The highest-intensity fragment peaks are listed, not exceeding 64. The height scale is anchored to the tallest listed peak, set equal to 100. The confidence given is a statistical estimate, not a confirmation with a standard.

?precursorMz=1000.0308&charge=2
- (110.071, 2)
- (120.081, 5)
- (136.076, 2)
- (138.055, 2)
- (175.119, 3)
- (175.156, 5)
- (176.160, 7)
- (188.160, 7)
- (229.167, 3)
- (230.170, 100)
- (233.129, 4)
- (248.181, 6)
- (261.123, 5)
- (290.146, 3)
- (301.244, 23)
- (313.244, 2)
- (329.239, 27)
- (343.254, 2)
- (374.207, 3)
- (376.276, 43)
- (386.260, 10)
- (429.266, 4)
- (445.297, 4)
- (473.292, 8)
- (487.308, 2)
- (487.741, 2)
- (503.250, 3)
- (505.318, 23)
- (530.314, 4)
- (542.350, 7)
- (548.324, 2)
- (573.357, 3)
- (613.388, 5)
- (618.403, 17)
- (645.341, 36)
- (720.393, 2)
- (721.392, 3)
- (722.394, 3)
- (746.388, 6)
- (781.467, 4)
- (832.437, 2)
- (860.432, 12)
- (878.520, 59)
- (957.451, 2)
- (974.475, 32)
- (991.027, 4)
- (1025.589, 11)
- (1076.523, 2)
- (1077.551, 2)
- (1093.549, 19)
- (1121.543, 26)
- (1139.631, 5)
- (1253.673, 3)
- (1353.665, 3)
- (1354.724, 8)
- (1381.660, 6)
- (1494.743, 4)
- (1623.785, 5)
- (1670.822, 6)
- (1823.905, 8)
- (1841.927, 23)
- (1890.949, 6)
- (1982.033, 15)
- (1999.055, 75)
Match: [TMT6plex]-VGSGDTNNFPYLEK[TMT6plex]
ID confidence: almost certain
Competing matches: none in contention
Calculated monoisotopic mass: 1998.0464 Da | Explained intensity: 83% | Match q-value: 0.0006 | Source protein: N-acetylneuraminate-9-phosphate synthase (NANS, Q9NR45) | Location: 132-145 | Protein's organism: Homo sapiens | Order taken from the database: none
Ion assignments: 230.170 is tag ion; 1999.055 is precursor; 878.520 is y5; 376.276 is y1; 645.341 is b5; 974.475 is b8; 329.239 is b1; 1121.543 is b9; 505.318 is y2; 301.244 is a1; 1093.549 is a9; 618.403 is y3; 860.432 is b7; 1025.589 is y6; 386.260 is b2; 473.292 is b3; 1354.724 is y9; 1670.822 is y13; 1381.660 is b11; 746.388 is b6; 120.081 is F immonium; 261.123 is int PY; 1623.785 is b13; 1139.631 is y7; 233.129 is int PY-CO; 530.314 is b4; 1494.743 is b12; 991.027 is precursor-H2O(2+); 781.467 is y4; 445.297 is a3; 1253.673 is y8; 374.207 is int PYL; 503.250 is int PYLE; 1353.665 is a11; 136.076 is Y immonium; 832.437 is a7; 957.451 is b8-NH3; 487.308 is y2-H2O

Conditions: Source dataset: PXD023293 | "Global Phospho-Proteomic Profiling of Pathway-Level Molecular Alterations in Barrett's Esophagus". Biological source: Homo sapiens. Conditions of this sample: material: esophageal biopsy; multiplexed: Barrett's esophagus, paired adjacent normal and non-Barrett's control biopsies. Digestion of the proteins employed trypsin. MS/MS acquired on Q Exactive HF-X. These are deconvoluted peaks, so an ion of higher charge, the precursor included, can appear at its 1+ m/z.